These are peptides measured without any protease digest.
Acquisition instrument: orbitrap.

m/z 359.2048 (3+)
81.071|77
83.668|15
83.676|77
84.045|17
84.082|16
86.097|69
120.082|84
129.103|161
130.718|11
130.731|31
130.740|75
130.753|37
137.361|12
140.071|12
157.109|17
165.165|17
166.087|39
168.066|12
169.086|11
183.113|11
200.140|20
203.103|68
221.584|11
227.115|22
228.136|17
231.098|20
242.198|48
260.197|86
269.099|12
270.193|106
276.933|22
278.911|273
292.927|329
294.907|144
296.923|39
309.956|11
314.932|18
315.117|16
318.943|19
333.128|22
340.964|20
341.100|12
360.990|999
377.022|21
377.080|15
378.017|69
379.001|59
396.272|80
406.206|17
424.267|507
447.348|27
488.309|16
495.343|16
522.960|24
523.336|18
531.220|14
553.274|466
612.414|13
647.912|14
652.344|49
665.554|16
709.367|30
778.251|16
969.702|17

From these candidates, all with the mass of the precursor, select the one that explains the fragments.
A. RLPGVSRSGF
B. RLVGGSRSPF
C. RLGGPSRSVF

Candidate A. Matched b and y ions: 7 for A, 2 for B and 2 for C.

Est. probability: 99%
Explained peaks:
| m/z | ion |
|---|---|
| 166.087 | y1 |
| 553.274 | y5 |
| 652.344 | y6 |
| 709.367 | y7 |
| 270.193 | b2 |
| 424.267 | b4 |
| 523.336 | b5 |
| 242.198 | a2 |
| 396.272 | a4 |
| 495.343 | a5 |
| 86.097 | imm. L/I |
| 120.082 | imm. F |